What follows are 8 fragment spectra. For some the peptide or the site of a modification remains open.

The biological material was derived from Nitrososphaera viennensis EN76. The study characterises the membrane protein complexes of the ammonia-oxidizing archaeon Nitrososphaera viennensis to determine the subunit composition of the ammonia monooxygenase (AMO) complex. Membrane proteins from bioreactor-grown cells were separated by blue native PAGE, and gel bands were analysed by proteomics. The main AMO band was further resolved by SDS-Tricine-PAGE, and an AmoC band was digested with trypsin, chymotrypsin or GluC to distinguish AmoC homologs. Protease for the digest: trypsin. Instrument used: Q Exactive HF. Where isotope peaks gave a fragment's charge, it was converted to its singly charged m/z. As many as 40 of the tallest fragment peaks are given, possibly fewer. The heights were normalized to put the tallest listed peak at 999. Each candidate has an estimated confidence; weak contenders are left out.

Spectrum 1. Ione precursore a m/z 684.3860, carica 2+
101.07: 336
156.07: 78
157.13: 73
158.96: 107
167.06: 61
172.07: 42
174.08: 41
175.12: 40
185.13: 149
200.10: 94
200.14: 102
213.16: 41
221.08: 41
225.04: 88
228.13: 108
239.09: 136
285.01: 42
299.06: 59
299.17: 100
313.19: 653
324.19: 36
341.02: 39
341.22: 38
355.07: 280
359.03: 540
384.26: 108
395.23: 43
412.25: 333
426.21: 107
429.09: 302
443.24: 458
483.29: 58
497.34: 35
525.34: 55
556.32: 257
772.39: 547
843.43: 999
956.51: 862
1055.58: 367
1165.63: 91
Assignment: LAQVIASEIPNGR
Probability correct: 99%
Alternatives: nothing close
Labelled peaks: 101.07 -> imm(Q), 157.13 -> a(2), 172.07 -> internal NG, 175.12 -> y(1), 185.13 -> b(2), 200.10 -> internal AQ, 200.14 -> internal QV-CO, 213.16 -> internal VI, 228.13 -> internal QV, 299.17 -> internal AQV, 313.19 -> b(3), 341.22 -> internal QVI, 384.26 -> a(4), 395.23 -> b(4)-NH3, 412.25 -> b(4), 426.21 -> y(4)-NH3, 443.24 -> y(4), 497.34 -> a(5), 525.34 -> b(5), 556.32 -> y(5), 772.39 -> y(7), 843.43 -> y(8), 956.51 -> y(9), 1055.58 -> y(10), 1165.63 -> y(11)-H2O

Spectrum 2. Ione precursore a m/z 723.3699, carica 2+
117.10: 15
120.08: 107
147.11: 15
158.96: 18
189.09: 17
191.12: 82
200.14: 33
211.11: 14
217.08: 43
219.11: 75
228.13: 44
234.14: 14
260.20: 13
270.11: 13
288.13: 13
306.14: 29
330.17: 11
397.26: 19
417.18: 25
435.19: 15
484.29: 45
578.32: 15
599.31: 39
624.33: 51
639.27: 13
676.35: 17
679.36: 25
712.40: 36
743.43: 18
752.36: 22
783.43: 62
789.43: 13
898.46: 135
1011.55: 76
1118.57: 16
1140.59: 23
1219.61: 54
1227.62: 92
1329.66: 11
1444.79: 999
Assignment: FASELDALDSHIK
Probability correct: 99%
Alternatives: nothing close
Labelled peaks: 120.08 -> imm(F), 147.11 -> y(1), 191.12 -> a(2), 219.11 -> b(2), 260.20 -> y(2), 288.13 -> b(3)-H2O, 306.14 -> b(3), 330.17 -> internal SEL, 397.26 -> y(3), 417.18 -> b(4)-H2O, 435.19 -> b(4), 484.29 -> y(4), 599.31 -> y(5), 712.40 -> y(6), 783.43 -> y(7), 898.46 -> y(8), 1011.55 -> y(9), 1140.59 -> y(10), 1227.62 -> y(11)

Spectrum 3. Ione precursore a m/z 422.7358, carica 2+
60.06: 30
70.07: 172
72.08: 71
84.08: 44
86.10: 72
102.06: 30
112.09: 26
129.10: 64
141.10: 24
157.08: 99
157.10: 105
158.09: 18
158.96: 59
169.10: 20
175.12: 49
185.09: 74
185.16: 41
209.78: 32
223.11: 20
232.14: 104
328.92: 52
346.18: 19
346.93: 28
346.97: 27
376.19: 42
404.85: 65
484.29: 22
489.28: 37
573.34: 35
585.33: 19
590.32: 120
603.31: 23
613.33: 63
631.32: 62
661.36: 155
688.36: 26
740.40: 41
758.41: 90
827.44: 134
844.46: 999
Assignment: RDLVEGR
Probability correct: 90%
Alternatives: nothing close
Labelled peaks: 72.08 -> imm(V), 86.10 -> imm(L/I), 102.06 -> imm(E), 112.09 -> imm(R-NH3), 158.09 -> y(1)-NH3, 175.12 -> y(1), 232.14 -> y(2), 484.29 -> b(4), 573.34 -> y(5), 585.33 -> a(5), 613.33 -> b(5), 688.36 -> y(6), 844.46 -> parent

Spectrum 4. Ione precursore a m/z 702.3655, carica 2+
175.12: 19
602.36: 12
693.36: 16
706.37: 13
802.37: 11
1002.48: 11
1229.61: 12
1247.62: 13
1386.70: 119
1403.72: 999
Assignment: RSENSVESLLNR
Probability correct: 90%
Alternatives: nothing close
Labelled peaks: 175.12 -> y(1), 602.36 -> y(5), 693.36 -> parent-H2O 2+, 802.37 -> b(7), 1002.48 -> b(9), 1229.61 -> b(11), 1247.62 -> y(11), 1403.72 -> parent

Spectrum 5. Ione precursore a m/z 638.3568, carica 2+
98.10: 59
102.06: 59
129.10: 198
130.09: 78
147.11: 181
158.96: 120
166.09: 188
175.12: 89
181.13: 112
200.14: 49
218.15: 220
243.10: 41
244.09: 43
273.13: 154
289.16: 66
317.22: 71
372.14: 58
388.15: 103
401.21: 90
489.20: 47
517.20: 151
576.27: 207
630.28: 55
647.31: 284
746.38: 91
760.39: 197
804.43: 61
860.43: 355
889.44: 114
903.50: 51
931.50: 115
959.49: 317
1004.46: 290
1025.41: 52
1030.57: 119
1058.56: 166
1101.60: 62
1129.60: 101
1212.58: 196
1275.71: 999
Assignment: AREFLENVVAK
Probability correct: 99%
Alternatives: nothing close
Labelled peaks: 102.06 -> imm(E), 129.10 -> y(1)-H2O, 130.09 -> y(1)-NH3, 147.11 -> y(1), 200.14 -> y(2)-H2O, 218.15 -> y(2), 317.22 -> y(3), 746.38 -> b(6), 860.43 -> b(7), 931.50 -> a(8), 959.49 -> b(8), 1030.57 -> a(9), 1058.56 -> b(9), 1101.60 -> a(10), 1129.60 -> b(10), 1275.71 -> parent

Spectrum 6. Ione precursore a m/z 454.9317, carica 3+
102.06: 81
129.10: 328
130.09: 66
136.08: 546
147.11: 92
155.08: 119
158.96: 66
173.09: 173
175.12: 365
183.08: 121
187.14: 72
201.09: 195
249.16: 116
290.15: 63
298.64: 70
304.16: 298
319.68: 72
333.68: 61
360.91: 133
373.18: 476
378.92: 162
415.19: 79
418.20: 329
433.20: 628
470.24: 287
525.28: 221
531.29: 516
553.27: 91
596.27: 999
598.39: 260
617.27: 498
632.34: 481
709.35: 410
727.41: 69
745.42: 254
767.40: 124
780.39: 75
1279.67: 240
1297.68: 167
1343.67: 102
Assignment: KVFDM(+15.99)KPAGIIK
Probability correct: 90%
Alternatives: nothing close
Labelled peaks: 129.10 -> y(1)-H2O, 130.09 -> y(1)-NH3, 147.11 -> y(1), 187.14 -> y(3) 2+, 598.39 -> y(6)

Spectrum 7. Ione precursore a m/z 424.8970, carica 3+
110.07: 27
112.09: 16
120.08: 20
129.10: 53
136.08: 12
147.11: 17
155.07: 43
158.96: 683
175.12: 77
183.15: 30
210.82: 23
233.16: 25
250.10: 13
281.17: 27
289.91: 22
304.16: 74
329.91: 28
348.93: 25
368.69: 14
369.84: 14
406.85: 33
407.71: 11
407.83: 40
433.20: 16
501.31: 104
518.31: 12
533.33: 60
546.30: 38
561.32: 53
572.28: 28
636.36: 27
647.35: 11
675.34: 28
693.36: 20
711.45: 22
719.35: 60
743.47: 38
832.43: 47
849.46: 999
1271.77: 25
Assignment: REGGIGANTKNR
Probability correct: 60%
Alternatives: anything else (40%)
Labelled peaks: 112.09 -> imm(R-NH3), 175.12 -> y(1), 518.31 -> y(4)

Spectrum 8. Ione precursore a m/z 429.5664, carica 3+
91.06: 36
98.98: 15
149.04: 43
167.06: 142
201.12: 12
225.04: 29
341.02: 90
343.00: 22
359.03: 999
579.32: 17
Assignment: DLKDHVYAVAR
Probability correct: 60%
Alternatives: anything else (40%)
Labelled peaks: 201.12 -> a(2), 579.32 -> y(5)